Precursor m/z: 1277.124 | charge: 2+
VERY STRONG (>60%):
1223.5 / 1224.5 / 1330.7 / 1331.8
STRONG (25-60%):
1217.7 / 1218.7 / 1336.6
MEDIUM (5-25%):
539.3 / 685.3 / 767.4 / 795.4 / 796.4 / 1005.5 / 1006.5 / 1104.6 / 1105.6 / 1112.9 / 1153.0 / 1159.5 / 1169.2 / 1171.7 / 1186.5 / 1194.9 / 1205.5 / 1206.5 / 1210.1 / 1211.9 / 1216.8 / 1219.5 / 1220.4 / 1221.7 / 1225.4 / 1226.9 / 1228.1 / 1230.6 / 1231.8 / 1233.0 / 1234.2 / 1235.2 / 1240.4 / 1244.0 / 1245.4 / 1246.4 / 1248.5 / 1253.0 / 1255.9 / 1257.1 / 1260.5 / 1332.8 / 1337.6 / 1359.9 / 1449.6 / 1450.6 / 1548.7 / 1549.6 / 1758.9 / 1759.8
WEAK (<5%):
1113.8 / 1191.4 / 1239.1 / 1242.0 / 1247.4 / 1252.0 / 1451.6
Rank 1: SERQFFPIVIIPTNDEQPEM[Oxidation]F (0.90)
PTMs: oxidation on M20
Molecular formula: C116H173N27O36S
Monoisotopic mass: 2552.2257 Da
Backbone bonds with an ion: 9 of 20
Organism: Homo sapiens
Order not shown by the fragments: S1-E2, R3-F6, P7-I8, P12-D15, E16-Q17, P18-M20
Annotated peaks: b11 1330.7, y10 1223.5, b11 M+1 1331.8, y10 M+1 1224.5, b10 1217.7, y11 1336.6, b10 M+1 1218.7, y11 M+1 1337.6, b9 1104.6, b6 795.4, b8 1005.5, y15 1758.9, b9 M+1 1105.6, y15 M+1 1759.8, b20^2+ 1194.9, y4 539.3, y10-18 1205.5, y12 M+1 1450.6, y12 1449.6, b8 M+1 1006.5, y6 796.4, y19^2+ 1169.2, a6 767.4, y13 1548.7

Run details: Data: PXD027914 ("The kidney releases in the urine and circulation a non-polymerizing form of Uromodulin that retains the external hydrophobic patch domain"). Sample: Homo sapiens. Conditions of this sample: method: Orbitrap Fusion Lumos, chymotrypsin digest, CID. The peptides result from digestion with chymotrypsin. Precursors were fragmented using CID. Fragments were measured at unit resolution, so match them within 0.5 m/z.